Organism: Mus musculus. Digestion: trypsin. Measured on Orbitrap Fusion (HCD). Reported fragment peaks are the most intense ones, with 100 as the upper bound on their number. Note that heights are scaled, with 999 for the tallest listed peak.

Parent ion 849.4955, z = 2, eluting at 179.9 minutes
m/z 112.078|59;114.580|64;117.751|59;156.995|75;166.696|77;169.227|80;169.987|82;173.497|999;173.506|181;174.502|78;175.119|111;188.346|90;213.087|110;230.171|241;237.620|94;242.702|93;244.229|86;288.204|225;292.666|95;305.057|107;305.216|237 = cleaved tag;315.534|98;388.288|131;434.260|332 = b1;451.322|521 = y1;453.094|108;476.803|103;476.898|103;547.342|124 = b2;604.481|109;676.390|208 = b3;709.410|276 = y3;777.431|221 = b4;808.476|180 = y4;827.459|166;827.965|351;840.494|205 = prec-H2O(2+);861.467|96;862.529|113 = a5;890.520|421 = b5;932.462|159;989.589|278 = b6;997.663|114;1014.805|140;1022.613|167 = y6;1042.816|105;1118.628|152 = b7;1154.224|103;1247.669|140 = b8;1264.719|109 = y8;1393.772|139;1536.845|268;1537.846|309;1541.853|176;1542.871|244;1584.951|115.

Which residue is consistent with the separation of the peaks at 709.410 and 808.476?
The gap amounts to 99.066; the matching residue is valine (V) at residue mass 99.068.

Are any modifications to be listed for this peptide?
Yes. Reportable: a TMTpro tag on the N-terminus and a TMTpro tag on K9.

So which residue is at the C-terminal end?
That is lysine (K).

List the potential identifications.
[+304.2071]-EIETLVEEK[+304.2071]
Assignment confidence: 0.99

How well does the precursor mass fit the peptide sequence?
m/z calculated: 849.4945. Resulting error: +1.2 ppm.